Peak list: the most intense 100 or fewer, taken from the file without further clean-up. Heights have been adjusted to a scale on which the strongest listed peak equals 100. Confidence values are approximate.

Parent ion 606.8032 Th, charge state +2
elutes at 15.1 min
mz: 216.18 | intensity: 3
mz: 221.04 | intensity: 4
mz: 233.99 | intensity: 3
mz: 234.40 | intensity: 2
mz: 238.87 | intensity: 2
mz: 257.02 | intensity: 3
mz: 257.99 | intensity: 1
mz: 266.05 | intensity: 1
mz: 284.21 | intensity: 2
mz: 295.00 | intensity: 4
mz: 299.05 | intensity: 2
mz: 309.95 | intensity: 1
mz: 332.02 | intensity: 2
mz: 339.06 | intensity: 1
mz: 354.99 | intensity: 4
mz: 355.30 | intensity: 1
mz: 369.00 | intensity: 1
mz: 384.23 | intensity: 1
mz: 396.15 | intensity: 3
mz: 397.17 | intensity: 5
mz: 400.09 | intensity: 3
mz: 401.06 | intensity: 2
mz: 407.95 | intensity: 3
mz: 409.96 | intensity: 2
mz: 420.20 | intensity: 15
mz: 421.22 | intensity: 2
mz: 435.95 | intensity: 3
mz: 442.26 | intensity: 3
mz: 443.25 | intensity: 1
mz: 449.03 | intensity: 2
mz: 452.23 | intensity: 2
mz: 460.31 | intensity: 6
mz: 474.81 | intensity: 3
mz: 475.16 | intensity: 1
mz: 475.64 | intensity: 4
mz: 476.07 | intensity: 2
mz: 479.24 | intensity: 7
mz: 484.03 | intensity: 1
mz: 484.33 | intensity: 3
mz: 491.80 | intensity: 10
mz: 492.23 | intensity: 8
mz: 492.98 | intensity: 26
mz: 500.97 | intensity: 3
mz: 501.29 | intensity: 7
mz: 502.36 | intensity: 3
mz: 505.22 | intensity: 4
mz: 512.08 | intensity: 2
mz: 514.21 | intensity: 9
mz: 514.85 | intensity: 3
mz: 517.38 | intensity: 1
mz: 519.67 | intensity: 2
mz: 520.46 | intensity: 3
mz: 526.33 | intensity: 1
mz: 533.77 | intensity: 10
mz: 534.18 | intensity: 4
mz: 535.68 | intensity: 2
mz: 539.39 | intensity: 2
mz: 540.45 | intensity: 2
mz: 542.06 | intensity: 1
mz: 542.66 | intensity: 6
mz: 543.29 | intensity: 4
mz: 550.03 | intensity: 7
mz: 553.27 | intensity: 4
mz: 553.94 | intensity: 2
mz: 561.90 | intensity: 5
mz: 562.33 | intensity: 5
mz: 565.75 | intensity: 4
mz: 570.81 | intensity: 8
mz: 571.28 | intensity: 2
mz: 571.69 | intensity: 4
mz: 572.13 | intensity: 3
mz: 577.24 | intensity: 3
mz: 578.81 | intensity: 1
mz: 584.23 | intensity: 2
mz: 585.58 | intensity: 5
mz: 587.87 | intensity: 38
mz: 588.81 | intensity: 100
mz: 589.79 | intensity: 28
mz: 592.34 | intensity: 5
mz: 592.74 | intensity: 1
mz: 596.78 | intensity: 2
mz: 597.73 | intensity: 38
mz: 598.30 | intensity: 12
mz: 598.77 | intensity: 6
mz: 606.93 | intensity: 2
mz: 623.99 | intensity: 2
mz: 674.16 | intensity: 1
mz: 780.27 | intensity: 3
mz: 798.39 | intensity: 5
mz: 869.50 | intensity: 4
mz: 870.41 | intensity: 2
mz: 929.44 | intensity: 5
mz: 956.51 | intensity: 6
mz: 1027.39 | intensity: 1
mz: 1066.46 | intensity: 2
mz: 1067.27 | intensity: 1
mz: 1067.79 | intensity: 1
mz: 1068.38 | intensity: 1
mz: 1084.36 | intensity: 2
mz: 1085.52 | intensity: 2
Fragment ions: [(484.33, "y4"), (798.39, "y7 +GEK"), (869.50, "y8 +A"), (956.51, "y9 +S"), (514.21, "y10++ +A"), (257.02, "b3 +ANA"), (929.44, "b10"), (533.77, "b11++ +H"), (397.17, "b5-H2O"), (584.23, "b7-NH3"), (597.73, "precursor-H2O++"), (870.41, "y8 isotope")]
Likeliest peptide: ANASAGEKEAHK
P(correct): 99%
PTMs: none
Calculated monoisotopic mass: 1211.5895 Da
Precursor error: +2.0 ppm
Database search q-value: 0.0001
Stretches of unproven order: A1-N2, G6-K8, E9-A10

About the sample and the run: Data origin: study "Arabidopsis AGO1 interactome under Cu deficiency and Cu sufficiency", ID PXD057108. Species sampled: Arabidopsis thaliana. The study searches for proteins interacting with ARGONAUTE 1 (AGO1) in Arabidopsis seedlings grown under copper deficiency or copper sufficiency. Twin-Strep-tagged AGO1 complexes from independent transgenic lines were affinity purified and identified by tandem MS, with a TST-GFP line as a control for nonspecific binding. Sample details: strain: Col-0; material: seedlings; time: 12 days growth; extract: Strep-Tactin affinity purification of TST-AGO1 complexes. Digestion: trypsin. Acquisition details: instrument Orbitrap Fusion, fragmentation CID. Fragment m/z values are accurate only to about 0.5.